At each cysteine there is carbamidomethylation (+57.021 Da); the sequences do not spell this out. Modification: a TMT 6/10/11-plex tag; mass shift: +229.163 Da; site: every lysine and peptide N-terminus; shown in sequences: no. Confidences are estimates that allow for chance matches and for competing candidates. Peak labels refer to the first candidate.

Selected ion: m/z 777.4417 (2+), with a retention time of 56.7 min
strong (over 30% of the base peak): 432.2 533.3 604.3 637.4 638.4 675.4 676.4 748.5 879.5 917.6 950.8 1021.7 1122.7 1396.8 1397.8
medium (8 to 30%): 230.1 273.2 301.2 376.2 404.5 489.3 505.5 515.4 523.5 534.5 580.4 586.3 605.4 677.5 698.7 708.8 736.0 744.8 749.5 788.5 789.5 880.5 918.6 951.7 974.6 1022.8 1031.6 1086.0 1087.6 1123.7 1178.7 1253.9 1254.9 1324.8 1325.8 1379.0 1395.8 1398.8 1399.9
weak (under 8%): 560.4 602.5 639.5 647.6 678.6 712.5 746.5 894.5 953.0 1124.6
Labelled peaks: y1 (376.2) | y2 (523.5) | y3 (580.4) | y4 (637.4) | y6 (879.5) | y7 (950.8) | y8 (1021.7) | y9 (1122.7) | y10 (1253.9) | b1 (301.2) | b2 (432.2) | b3 (533.3) | b4 (604.3) | b5 (675.4) | b6 (788.5) | b7 (917.6) | b8 (974.6) | b9 (1031.6) | b10 (1178.7) | b3-H2O (515.4) | b4-H2O (586.3) | a1 (273.2) | a5 (647.6) | a3 or y2-H2O (505.5) | b3 iso1 (534.5) | b4 iso1 (605.4) | y4 iso1 (638.4) | b5 iso1 (676.4) | b6 iso1 (789.5) | y6 iso1 (880.5) | b7 iso1 (918.6) | y7 iso1 (951.7) | y8 iso1 (1022.8) | y9 iso1 (1123.7) | y10 iso1 (1254.9)
Putative peptide: AMTAAIEGGFK
Confidence: firm
Runners-up: none
Mods: only the fixed ones
Explained intensity: 71%
Neutral mass: 1552.869 Da
Order taken from the database: none

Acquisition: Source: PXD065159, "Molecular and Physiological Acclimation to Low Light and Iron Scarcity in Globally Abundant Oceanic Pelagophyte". The biological material was derived from Pelagomonas calceolata. Sample conditions: strain: CCMP1756; material: cells; medium: Aquil synthetic seawater; mixed conditions: iron replete, deplete and resupply at high and low light, day and night, plus pooled reference; fraction: 4. Digestion enzyme: trypsin. The spectra come from LTQ Orbitrap Velos, and fragmentation was by CID. Fragment m/z values are accurate only to about 0.5.